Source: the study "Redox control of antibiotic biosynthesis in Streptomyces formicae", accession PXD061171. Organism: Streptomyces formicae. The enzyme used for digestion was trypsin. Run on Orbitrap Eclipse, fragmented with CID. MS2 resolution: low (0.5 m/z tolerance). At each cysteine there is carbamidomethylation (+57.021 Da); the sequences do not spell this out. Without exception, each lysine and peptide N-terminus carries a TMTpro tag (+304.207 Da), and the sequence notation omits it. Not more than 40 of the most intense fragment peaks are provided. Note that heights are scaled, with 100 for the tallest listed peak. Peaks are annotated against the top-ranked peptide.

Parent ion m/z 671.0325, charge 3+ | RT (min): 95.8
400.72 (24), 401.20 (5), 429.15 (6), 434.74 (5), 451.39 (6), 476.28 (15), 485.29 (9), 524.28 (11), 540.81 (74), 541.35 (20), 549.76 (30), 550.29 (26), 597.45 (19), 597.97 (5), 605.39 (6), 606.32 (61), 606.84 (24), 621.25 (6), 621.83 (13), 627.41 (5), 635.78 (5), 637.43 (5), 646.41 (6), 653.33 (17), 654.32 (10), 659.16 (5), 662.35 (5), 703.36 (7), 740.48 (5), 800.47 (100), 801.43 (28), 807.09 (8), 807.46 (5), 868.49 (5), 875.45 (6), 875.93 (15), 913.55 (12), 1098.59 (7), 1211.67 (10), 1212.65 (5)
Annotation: 476.28 is y4; 646.41 is y6; 703.36 is y7; 800.47 is y8; 400.72 is y8++; 913.55 is y9; 868.49 is b5; 485.29 is b6++; 1098.59 is b7; 1211.67 is b8; 606.32 is b8++; 597.45 is b8-H2O++; 801.43 is y8 iso1; 1212.65 is b8 iso1
Rank 1: MFTLATELPGGIDSVR [0.90]
Modifications: only the fixed ones
Chemical formula: C83[13C]7H148N20[15N]2O27S
Theoretical neutral mass: 2010.0781 Da
Cleavages seen: 7 of 15
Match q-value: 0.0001
From protein: N-acetylglucosamine-6-phosphate deacetylase (KY5_3681, A0A291QAH9)
Neutral mass: 2010.076 Da